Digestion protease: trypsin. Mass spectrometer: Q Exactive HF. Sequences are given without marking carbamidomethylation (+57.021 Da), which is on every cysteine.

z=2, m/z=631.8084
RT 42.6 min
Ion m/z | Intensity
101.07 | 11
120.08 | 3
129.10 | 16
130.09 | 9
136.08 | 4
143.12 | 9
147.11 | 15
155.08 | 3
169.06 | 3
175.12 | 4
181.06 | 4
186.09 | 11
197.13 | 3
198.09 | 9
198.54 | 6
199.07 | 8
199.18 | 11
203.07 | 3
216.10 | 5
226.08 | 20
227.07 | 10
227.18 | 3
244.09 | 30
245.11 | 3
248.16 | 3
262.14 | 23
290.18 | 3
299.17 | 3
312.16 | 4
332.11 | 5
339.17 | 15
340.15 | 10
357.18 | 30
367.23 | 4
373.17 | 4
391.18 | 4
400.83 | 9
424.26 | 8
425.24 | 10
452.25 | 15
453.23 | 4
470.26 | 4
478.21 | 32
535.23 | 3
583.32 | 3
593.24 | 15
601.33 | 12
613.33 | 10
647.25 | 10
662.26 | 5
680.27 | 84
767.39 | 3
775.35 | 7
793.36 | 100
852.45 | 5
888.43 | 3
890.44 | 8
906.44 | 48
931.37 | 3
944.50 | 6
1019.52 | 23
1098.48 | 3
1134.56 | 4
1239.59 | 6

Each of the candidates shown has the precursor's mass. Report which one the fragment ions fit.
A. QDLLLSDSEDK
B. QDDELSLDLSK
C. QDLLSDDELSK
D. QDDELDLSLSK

Candidate A, QDLLLSDSEDK.

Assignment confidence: near certain, 99%
Peaks accounted for: 101.07 -> a1+, 129.10 -> y1-H2O+, 130.09 -> y1-NH3+, 147.11 -> y1+, 199.18 -> internal LL-CO, 203.07 -> internal SD, 216.10 -> a2+, 226.08 -> b2-H2O+, 227.07 -> b2-NH3+, 227.18 -> internal LL, 244.09 -> b2+, 245.11 -> y2-NH3+, 262.14 -> y2+, 332.11 -> internal DSE, 339.17 -> b3-H2O+, 340.15 -> b3-NH3+, 357.18 -> b3+, 373.17 -> y3-H2O+, 391.18 -> y3+, 452.25 -> b4-H2O+, 453.23 -> b4-NH3+, 470.26 -> b4+, 478.21 -> y4+, 593.24 -> y5+, 662.26 -> y6-H2O+, 680.27 -> y6+, 767.39 -> b7-H2O+, 775.35 -> y7-H2O+, 793.36 -> y7+, 888.43 -> y8-H2O+, 906.44 -> y8+, 1019.52 -> y9+, 1098.48 -> b10-H2O+, 1134.56 -> y10+